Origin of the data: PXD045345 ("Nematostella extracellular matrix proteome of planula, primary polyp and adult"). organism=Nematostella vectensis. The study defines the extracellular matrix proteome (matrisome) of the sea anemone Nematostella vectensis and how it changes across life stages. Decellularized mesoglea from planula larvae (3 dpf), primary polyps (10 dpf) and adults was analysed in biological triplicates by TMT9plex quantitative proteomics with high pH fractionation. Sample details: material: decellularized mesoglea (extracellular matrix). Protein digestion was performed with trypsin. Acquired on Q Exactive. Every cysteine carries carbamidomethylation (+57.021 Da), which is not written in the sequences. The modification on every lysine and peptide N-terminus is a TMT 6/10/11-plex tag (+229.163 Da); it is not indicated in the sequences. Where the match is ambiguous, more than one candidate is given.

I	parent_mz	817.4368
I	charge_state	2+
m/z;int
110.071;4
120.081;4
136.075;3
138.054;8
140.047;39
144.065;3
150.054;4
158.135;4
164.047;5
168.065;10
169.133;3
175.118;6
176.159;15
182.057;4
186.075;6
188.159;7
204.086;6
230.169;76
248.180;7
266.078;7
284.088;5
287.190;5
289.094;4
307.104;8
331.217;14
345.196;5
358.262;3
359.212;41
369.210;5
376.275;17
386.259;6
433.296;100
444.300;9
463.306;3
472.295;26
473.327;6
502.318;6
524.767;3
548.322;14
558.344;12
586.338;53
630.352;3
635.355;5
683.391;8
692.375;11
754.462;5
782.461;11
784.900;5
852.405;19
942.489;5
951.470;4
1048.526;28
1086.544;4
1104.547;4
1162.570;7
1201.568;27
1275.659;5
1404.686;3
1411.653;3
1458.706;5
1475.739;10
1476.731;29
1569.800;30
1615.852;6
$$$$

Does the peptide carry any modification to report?
No, none to report.

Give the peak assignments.
m/z 376.275: y1 +K
m/z 433.296: y2 +G
m/z 548.322: y3 +D
m/z 635.355: y4 +S
m/z 692.375: y5 +G
m/z 852.405: y6 +C
m/z 951.470: y7 +V
m/z 1048.526: y8 +P
m/z 524.767: y8^2
m/z 1162.570: y9 +N
m/z 1275.659: y10 +L
m/z 359.212: b1 +E
m/z 472.295: b2 +L
m/z 586.338: b3 +N
m/z 683.391: b4 +P
m/z 782.461: b5 +V
m/z 942.489: b6 +C
m/z 1086.544: b8 +GS
m/z 1201.568: b9 +D
m/z 358.262: y1-H2O
m/z 331.217: a1
m/z 444.300: a2
m/z 558.344: a3
m/z 754.462: a5
m/z 230.169: cleaved tag

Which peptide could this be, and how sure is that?
ELNPVCGSDGK - almost certain, 99%

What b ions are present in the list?
b1, b2, b3, b4, b5, b6, b8 and b9.

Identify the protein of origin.
Kazal-like domain-containing protein (NEMVEDRAFT_v1g205537, A7S1Y8), residues 187 to 197.

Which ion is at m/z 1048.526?
Peak at m/z 1048.526, assigned y8: the last 8 residues (PVCGSDGK), charge 1+.

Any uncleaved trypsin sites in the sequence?
None were missed.